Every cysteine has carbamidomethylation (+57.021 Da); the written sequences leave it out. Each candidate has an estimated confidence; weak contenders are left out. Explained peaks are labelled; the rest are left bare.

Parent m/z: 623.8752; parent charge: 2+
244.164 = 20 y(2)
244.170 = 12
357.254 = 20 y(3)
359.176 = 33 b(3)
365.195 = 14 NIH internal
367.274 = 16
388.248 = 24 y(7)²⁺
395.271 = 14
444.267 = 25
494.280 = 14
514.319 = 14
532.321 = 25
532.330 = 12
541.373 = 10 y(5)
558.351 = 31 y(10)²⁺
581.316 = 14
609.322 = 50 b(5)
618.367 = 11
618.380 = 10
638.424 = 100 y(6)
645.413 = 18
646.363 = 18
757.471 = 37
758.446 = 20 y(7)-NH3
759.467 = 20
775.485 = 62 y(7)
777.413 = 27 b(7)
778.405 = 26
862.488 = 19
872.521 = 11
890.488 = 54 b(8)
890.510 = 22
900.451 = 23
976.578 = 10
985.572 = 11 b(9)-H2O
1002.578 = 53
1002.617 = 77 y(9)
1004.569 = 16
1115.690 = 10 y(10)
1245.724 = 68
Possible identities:
1. MINIHPALLPK 0.99
Modifications: none
Molecular formula: C58H99N15O13S
Calculated mass: 1245.7267 Da
Share of listed intensity explained: 52%
Backbone bonds with an ion: 9 of 10
Source protein: Phosphoribosylglycinamide formyltransferase (purN, A0A3M7LE60)
Taxon: Chryseobacterium nematophagum
Measured neutral mass: 1245.736 Da
Order not shown by the fragments: P10-K11

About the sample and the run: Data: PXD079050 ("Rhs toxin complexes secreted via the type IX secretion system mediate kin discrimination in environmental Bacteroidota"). The origin of the sample is Chryseobacterium nematophagum. Recorded for this sample: material: culture supernatant (secreted proteins); time: overnight culture; extract: TCA precipitation. Proteolysis was carried out with trypsin. The experiment used timsTOF HT as its mass spectrometer.